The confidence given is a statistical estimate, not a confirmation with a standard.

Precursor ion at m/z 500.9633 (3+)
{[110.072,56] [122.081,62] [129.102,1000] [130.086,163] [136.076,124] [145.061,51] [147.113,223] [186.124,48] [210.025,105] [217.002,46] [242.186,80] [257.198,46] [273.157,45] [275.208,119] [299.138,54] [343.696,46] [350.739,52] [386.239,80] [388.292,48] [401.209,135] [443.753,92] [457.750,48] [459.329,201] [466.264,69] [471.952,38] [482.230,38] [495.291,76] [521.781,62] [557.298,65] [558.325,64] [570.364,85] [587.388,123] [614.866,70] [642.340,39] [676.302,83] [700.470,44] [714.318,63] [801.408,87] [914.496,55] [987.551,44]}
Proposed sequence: SGKLKGDDLQAIKK, probability 99%
Elemental formula: C65H117N19O21
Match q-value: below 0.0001
Source protein: Heterogeneous nuclear ribonucleoproteins C1/C2 (HNRNPC, P07910)
Species: Homo sapiens
Neutral mass: 1499.868 Da
Explained peaks: 129.102 [y1-H2O]; 130.086 [y1-NH3]; 145.061 [b2]; 147.113 [y1]; 186.124 [int. GK]; 242.186 [int. KL]; 257.198 [y2-H2O]; 273.157 [b3]; 275.208 [y2]; 343.696 [b7^2]; 350.739 [y6^2]; 386.239 [b4]; 388.292 [y3]; 401.209 [b8^2]; 457.750 [b9^2]; 459.329 [y4]; 471.952 [y13^3]; 495.291 [p-NH3^3]; 521.781 [b10^2]; 557.298 [b11^2]; 558.325 [y10^2]; 570.364 [y5-NH3]; 587.388 [y5]; 614.866 [y11^2]; 700.470 [y6]; 801.408 [b8]; 914.496 [b9]; 987.551 [y9]

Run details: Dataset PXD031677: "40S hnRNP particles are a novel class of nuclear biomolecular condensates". The sample was taken from Homo sapiens. Peptides were produced with trypsin as the protease.